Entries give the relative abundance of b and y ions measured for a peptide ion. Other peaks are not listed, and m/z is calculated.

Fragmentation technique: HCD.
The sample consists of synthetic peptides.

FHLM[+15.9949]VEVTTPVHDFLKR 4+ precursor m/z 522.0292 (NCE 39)
175.119	100	y1
273.131	11	b4^2
285.135	34	b2
398.219	57	b3
408.230	75	y6^2
416.298	15	y3
457.764	16	y7^2
481.265	14	y12^3
506.290	80	y8^2
545.254	54	b4
556.814	26	y9^2
563.366	34	y4
644.323	52	b5
678.393	48	y5
773.365	37	b6
815.452	70	y6
914.521	17	y7
1011.573	36	y8

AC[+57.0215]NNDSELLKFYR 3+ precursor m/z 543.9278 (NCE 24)
175.119	1	y1
232.075	20	b2
307.176	1	y4^2
338.182	1	y2
346.118	1	b3
363.719	1	y5^2
420.261	1	y6^2
460.161	1	b4
484.782	1	y7^2
485.251	4	y3
528.298	6	y8^2
575.188	1	b5
585.811	6	y9^2
613.346	3	y4
642.833	14	y10^2
699.854	100	y11^2
726.430	2	y5
779.870	7	y12^2
791.262	1	b7
839.514	1	y6
904.346	1	b8
968.556	1	y7
1055.588	1	y8
1170.615	1	y9

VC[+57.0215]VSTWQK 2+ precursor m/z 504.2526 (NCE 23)
147.113	5	y1
260.106	65	b2
275.171	2	y2
359.175	12	b3
374.703	1	y6^2
446.207	3	b4
454.718	30	y7^2
461.251	3	y3
547.254	1	b5
562.298	5	y4
649.330	45	y5
733.334	1	b6
748.399	100	y6
861.392	2	b7
908.429	23	y7

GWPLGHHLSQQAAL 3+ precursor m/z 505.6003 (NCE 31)
132.102	100	y1
203.139	43	y2
244.108	78	b2
274.176	2	y3
341.161	6	b3
449.738	2	b8^2
454.245	2	b4
493.254	2	b9^2
511.266	2	b5
557.283	28	b10^2
621.312	90	b11^2
636.346	4	y12^2
648.325	15	b6
656.831	60	b12^2
692.349	13	b13^2
785.384	3	b7
898.468	7	b8
985.500	4	b9
1113.559	7	b10

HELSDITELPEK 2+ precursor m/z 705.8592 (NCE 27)
147.113	11	y1
267.109	85	b2
276.155	5	y2
373.208	100	y3
380.193	17	b3
398.695	1	b7^2
463.217	1	b8^2
467.225	4	b4
486.292	27	y4
519.759	1	b9^2
568.285	1	b10^2
582.252	14	b5
615.335	5	y5
695.336	12	b6
716.383	11	y6
796.384	5	b7
829.467	12	y7
925.426	36	b8
944.494	7	y8
1031.526	31	y9
1038.510	51	b9
1144.610	78	y10
1264.606	5	b11
1273.652	36	y11

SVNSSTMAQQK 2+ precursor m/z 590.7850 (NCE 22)
147.113	8	y1
187.108	60	b2
275.171	13	y2
301.151	24	b3
388.183	18	b4
397.197	1	y7^2
403.230	14	y3
440.713	2	y8^2
474.267	26	y4
475.215	5	b5
497.735	80	y9^2
547.269	5	y10^2
576.262	2	b6
605.308	21	y5
706.355	40	y6
778.340	4	b8
793.387	44	y7
880.419	43	y8
906.399	4	b9
994.462	100	y9
1034.457	4	b10

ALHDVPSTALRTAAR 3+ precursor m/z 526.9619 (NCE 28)
175.119	4	y1
185.128	4	b2
317.193	1	y3
322.187	20	b3
418.241	1	y4
430.259	1	y8^2
437.214	9	b4
473.775	1	y9^2
522.301	64	y10^2
536.283	10	b5
571.836	43	y11^2
629.349	100	y12^2
667.365	1	b13^2
697.879	34	y13^2
702.883	2	b14^2
754.421	1	y14^2
821.415	1	b8
892.452	1	b9

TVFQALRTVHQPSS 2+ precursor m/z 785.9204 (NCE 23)
193.082	3	y2
201.123	2	b2
290.135	33	y3
348.192	1	b3
418.193	13	y4
547.287	1	b5
555.252	10	y5
577.327	9	b10^2
612.328	2	y11^2
641.357	100	b11^2
685.862	12	y12^2
689.883	5	b12^2
733.399	45	b13^2
755.368	2	y7
816.473	2	b7
911.469	2	y8
917.520	1	b8
1016.589	9	b9
1024.553	2	y9
1095.591	2	y10
1153.648	15	b10
1281.706	20	b11
1370.718	1	y12

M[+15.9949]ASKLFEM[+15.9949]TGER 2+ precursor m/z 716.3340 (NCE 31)
175.119	43	y1
219.080	68	b2
304.162	6	y2
306.112	23	b3
361.183	13	y3
434.207	16	b4
462.231	21	y4
547.291	25	b5
563.782	18	y9^2
607.298	37	y10^2
609.266	21	y5
694.359	17	b6
738.309	40	y6
885.377	100	y7
998.461	91	y8
1126.556	25	y9
1213.588	28	y10

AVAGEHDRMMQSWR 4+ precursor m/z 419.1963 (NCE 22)
171.113	6	b2
175.119	1	y1
416.190	2	y9^3
448.230	1	y3
459.205	1	y10^3
478.212	7	y11^3
497.739	2	y7^2
501.891	100	y12^3
534.914	12	y13^3
555.253	2	y8^2
576.289	2	y4
623.782	3	y9^2
716.814	3	y11^2
752.333	2	y12^2

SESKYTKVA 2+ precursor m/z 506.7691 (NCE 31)
189.123	55	y2
217.082	100	b2
304.114	9	b3
317.218	21	y3
355.216	6	y6^2
398.732	44	y7^2
412.711	14	b7^2
418.266	16	y4
432.209	14	b4
462.245	84	b8^2
463.253	7	y8^2
581.329	29	y5
595.272	39	b5
696.320	44	b6
709.424	11	y6
796.456	41	y7
824.415	49	b7

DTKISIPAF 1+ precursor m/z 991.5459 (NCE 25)
334.176	13	y3
345.177	7	b3
447.260	4	y4
458.261	25	b4
545.293	26	b5
658.377	100	b6
755.430	3	b7
775.471	2	y7
826.467	6	b8
876.519	4	y8

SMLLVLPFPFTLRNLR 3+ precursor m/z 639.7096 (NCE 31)
175.119	16	y1
219.080	21	b2
288.203	2	y2
332.164	21	b3
445.248	7	b4
508.804	10	y8^2
544.316	2	b5
582.338	6	y9^2
630.864	100	y10^2
687.406	68	y11^2
736.940	68	y12^2
772.479	2	y6
793.482	43	y13^2
815.463	1	b14^2
850.025	28	y14^2
998.574	2	b9
1016.600	4	y8
1260.721	3	y10